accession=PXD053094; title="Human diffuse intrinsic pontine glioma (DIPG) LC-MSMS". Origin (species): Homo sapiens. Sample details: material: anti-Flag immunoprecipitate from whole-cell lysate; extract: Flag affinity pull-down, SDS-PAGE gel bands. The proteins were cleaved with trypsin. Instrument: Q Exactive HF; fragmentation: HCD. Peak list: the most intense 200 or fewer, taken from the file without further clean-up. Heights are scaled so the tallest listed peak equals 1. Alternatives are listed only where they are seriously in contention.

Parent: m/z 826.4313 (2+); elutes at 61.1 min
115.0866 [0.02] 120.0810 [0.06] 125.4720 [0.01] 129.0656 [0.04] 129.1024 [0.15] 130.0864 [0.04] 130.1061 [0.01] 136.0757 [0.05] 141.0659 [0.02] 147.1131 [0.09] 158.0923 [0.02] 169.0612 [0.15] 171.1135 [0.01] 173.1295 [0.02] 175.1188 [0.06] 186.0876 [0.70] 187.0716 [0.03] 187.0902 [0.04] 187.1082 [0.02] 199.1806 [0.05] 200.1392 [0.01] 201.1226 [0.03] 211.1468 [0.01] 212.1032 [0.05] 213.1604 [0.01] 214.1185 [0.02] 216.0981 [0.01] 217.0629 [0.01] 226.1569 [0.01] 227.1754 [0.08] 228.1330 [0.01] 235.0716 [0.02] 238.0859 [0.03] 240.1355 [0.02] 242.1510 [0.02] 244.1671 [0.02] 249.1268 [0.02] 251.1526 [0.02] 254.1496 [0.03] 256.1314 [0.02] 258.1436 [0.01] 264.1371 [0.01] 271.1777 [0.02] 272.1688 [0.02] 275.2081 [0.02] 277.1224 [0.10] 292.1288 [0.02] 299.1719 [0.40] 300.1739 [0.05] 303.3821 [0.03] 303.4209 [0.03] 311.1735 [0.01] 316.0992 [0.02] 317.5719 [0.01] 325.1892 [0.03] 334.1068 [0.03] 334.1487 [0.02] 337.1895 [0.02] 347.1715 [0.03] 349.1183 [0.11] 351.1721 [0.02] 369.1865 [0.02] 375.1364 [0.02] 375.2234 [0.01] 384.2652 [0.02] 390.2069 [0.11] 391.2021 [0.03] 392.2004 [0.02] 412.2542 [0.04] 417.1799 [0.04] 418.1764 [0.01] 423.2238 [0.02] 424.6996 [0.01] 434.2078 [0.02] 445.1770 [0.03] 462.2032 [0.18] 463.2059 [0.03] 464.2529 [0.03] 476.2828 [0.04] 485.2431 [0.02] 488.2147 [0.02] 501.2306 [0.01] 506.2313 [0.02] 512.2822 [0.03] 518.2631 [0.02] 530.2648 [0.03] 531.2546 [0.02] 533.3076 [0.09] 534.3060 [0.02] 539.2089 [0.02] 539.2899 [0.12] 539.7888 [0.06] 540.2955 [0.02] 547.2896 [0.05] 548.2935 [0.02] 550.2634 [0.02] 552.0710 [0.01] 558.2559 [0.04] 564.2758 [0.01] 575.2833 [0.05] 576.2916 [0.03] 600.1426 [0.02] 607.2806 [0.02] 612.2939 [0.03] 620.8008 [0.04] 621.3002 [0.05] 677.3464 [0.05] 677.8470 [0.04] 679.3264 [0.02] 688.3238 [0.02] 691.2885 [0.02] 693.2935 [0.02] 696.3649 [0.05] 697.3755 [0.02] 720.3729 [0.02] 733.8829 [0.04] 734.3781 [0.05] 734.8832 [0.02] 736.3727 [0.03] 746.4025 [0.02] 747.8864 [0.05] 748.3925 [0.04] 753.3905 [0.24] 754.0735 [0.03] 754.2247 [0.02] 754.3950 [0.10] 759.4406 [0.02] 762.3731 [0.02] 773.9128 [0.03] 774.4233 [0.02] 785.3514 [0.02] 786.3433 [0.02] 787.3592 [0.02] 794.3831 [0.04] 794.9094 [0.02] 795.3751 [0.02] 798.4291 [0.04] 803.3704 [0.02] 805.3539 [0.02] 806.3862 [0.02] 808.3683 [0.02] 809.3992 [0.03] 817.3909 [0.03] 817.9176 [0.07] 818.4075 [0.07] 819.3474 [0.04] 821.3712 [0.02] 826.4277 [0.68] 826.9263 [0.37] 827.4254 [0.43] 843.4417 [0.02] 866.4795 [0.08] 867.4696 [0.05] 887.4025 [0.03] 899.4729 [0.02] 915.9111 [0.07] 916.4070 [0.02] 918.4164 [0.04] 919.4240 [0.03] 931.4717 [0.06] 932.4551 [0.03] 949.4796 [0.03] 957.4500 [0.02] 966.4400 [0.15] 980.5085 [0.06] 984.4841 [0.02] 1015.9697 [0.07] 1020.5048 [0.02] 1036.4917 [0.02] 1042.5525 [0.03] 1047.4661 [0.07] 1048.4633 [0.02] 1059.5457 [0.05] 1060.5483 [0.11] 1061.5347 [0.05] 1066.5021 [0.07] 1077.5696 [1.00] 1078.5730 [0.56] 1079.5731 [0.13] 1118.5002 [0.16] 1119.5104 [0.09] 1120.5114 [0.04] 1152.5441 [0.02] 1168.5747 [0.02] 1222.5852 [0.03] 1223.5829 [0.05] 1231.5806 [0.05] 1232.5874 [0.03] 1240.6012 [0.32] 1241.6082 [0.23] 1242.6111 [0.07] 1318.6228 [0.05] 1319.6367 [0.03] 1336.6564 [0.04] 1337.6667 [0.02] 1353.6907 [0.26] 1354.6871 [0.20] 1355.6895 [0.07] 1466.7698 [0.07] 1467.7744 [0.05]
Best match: GQILM[Dioxidation]PNIGYGSNKK - very likely
PTMs: dioxidation on M5; Calculated mass: 1650.8399 Da; Error: +4.9 ppm; Bonds covered: 12 of 14; Source protein: Large ribosomal subunit protein eL32 (RPL32, P62910); Protein's organism: Homo sapiens; Residues whose order the peaks leave open: G1-Q2, S12-N13
Fragment matches:
  129.1024 y1-H2O+
  130.0864 y1-NH3+
  130.1061 y1-H2O+ iso1
  136.0757 Imm-Y
  147.1131 y1+
  158.0923 a2+
  169.0612 b2-NH3+
  171.1135 internal-IG
  186.0876 b2+
  187.0902 b2+ iso1
  199.1806 internal-IL-CO
  200.1392 internal-NI-CO
  212.1032 internal-PN
  227.1754 internal-IL
  228.1330 internal-NI
  242.1510 internal-QI
  249.1268 internal-LM[Dioxidation]-CO
  271.1777 a3+
  275.2081 y2+
  277.1224 internal-LM[Dioxidation]
  299.1719 b3+
  300.1739 b3+ iso1
  325.1892 internal-PNI
  375.1364 internal-M[Dioxidation]PN
  390.2069 internal-ILM[Dioxidation]
  412.2542 b4+
  476.2828 y4+
  488.2147 internal-LM[Dioxidation]PN
  518.2631 internal-QILM[Dioxidation]
  533.3076 y5+
  534.3060 y5+ iso1
  539.2899 y10++
  539.7888 y10++ iso1
  540.2955 y10++ iso2
  547.2896 a5+
  548.2935 a5+ iso1
  558.2559 b5-NH3+
  575.2833 b5+
  576.2916 b5+ iso1
  612.2939 y11-NH3++
  620.8008 y11++
  621.3002 y11++ iso1
  677.3464 y12++
  677.8470 y12++ iso1
  696.3649 y6+
  733.8829 y13++
  734.3781 y13++ iso1
  734.8832 y13++ iso2
  736.3727 y7-NH3+
  753.3905 y7+
  754.3950 y7+ iso1
  817.9176 prec-NH3++
  826.4277 prec++
  826.9263 prec++ iso1
  827.4254 prec++ iso2
  866.4795 y8+
  899.4729 b8+
  980.5085 y9+
  1060.5483 y10-NH3+
  1077.5696 y10+
  1078.5730 y10+ iso1
  1079.5731 y10+ iso2
  1222.5852 y11-H2O+
  1223.5829 y11-NH3+
  1240.6012 y11+
  1241.6082 y11+ iso1
  1242.6111 y11+ iso2
  1336.6564 y12-NH3+
  1337.6667 y12-NH3+ iso1
  1353.6907 y12+
  1354.6871 y12+ iso1
  1355.6895 y12+ iso2
  1466.7698 y13+
  1467.7744 y13+ iso1